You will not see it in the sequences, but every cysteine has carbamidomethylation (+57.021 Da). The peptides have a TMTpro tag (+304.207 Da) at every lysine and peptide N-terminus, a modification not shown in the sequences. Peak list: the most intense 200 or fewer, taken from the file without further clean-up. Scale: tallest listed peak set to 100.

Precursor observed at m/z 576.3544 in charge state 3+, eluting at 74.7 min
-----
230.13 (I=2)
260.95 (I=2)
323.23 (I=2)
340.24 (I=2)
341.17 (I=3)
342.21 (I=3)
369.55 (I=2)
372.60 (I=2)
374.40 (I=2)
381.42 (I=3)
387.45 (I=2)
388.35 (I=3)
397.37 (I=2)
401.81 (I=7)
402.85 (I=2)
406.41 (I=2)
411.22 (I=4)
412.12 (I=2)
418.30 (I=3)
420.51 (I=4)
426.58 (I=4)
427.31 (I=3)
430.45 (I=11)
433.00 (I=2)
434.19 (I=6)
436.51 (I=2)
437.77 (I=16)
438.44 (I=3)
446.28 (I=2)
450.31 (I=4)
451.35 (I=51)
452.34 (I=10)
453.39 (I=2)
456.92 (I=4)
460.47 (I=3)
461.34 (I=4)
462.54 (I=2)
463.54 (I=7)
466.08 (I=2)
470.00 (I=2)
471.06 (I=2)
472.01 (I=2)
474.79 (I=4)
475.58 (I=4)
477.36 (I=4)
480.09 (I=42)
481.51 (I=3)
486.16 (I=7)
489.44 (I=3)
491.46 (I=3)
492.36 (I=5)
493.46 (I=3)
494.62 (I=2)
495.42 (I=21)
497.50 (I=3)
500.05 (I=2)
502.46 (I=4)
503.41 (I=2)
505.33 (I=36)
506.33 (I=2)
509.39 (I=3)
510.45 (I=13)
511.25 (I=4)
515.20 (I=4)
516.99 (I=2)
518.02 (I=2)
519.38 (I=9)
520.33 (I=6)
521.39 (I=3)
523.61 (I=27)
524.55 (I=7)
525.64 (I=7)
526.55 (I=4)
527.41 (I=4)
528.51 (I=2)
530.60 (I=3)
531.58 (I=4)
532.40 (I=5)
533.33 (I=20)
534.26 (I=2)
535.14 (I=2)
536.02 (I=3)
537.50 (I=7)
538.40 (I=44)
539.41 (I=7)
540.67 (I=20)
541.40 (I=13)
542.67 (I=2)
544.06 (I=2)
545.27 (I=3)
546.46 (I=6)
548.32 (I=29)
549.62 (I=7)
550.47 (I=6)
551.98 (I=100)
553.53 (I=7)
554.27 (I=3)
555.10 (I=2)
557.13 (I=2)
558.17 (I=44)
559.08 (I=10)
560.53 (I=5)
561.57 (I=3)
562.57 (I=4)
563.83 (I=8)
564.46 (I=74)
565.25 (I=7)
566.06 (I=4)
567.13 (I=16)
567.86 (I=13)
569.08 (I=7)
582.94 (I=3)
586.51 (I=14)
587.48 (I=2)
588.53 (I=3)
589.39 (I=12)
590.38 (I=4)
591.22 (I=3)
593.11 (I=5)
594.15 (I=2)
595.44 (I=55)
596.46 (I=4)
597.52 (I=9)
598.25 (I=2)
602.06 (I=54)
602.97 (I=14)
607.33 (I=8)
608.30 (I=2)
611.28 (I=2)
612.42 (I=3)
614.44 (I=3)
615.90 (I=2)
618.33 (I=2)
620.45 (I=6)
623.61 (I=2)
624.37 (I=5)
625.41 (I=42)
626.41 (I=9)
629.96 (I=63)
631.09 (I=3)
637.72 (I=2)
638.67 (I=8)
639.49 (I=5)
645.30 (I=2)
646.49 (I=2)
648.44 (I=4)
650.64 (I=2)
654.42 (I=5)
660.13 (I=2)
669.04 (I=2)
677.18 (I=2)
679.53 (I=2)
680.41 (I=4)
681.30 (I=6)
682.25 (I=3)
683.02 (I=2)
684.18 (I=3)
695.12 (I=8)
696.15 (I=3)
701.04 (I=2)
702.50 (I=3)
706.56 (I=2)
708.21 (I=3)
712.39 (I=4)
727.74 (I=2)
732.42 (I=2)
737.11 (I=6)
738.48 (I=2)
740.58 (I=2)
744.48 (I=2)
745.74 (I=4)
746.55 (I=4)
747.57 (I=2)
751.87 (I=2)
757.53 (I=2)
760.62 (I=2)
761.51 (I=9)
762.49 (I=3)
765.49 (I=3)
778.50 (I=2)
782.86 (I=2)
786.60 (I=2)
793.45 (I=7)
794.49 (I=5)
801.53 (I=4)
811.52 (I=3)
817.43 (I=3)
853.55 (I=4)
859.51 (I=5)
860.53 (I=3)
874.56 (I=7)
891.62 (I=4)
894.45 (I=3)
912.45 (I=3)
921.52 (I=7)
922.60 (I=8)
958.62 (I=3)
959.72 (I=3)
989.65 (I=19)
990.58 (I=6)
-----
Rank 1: TLELIDISSK, probability 99%
PTMs: only the fixed ones
Chemical formula: C65[13C]14H137N13[15N]4O24
Theoretical neutral mass: 1726.0373 Da
Mass error: +2.3 ppm
Intensity explained: 34%
Bonds covered: 8 of 9
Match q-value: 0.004
Protein match: Oxygen-regulated protein 1 (RP1, P56715)
Precursor neutral mass: 1726.041 Da
Identified fragments:
y1: 451.35
y2: 538.40
y3: 625.41
y4: 738.48
y5: 853.55
y7++: 540.67
b2: 519.38
b3: 648.44
b4: 761.51
b5: 874.56
b5++: 437.77
b6: 989.65
b6++: 495.42
b7++: 551.98
b8++: 595.44
b8-H2O++: 586.51
b9-H2O++: 629.96
y1 isotope: 452.34
y2 isotope: 539.41
y3 isotope: 626.41
b4 isotope: 762.49
b6 isotope: 990.58

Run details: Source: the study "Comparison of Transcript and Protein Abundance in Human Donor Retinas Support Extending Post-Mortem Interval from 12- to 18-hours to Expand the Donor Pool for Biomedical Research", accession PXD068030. The specimen is from Homo sapiens. Conditions of this sample: material: retina (macular punch inferior to fovea); mixed in multiplex: post-mortem interval 12 h and 18 h, 7 donors; fraction: high pH fraction 30% acetonitrile. The protein sample was treated with trypsin for digestion. Peptides were fragmented with CID and the spectra were recorded on Orbitrap Eclipse. Fragment masses are of low resolution, good to about 0.5 m/z.